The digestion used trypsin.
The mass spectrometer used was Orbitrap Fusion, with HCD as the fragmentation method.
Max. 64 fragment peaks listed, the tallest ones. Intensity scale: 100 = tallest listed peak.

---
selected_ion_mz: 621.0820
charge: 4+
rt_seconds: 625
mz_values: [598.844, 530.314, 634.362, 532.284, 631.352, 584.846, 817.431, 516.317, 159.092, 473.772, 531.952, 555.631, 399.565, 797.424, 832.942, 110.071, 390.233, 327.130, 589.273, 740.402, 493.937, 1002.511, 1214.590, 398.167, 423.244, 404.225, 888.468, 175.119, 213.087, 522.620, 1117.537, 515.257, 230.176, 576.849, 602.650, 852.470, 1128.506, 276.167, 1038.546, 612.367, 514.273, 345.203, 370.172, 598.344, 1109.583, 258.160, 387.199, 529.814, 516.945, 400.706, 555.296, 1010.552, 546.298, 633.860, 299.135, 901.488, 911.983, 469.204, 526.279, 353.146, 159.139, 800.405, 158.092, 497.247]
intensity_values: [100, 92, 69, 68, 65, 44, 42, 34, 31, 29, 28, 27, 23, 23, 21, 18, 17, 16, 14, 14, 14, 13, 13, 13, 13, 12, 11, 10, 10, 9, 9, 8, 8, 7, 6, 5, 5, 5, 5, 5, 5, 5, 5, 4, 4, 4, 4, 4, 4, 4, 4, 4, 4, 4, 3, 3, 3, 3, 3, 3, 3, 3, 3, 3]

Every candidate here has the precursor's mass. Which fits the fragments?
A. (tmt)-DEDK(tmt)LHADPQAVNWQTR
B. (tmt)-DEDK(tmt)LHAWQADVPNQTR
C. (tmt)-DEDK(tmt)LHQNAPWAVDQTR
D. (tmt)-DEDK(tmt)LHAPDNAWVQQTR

Chosen: D ((tmt)-DEDK(tmt)LHAPDNAWVQQTR).

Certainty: very strong
Identified fragments:
m/z 598.844: b6++
m/z 530.314: b5++
m/z 634.362: b7++
m/z 532.284: y4
m/z 631.352: y5
m/z 817.431: y6
m/z 159.092: Imm-W
m/z 473.772: b4++
m/z 531.952: b10+++
m/z 555.631: b11+++
m/z 399.565: b6+++
m/z 797.424: b10++
m/z 832.942: b11++
m/z 110.071: Imm-H
m/z 327.130: int PDN
m/z 589.273: b3
m/z 740.402: b9++
m/z 493.937: b9+++
m/z 1002.511: y8
m/z 1214.590: y10
m/z 398.167: int APDN
m/z 423.244: b7+++
m/z 404.225: y3
m/z 888.468: y7
m/z 175.119: y1
m/z 213.087: int PD
m/z 1117.537: y9
m/z 515.257: y4-NH3
m/z 276.167: y2
m/z 514.273: y4-H2O
m/z 345.203: b1
m/z 258.160: y2-H2O
m/z 387.199: y3-NH3
m/z 400.706: y6-NH3++
m/z 800.405: y6-NH3
m/z 158.092: y1-NH3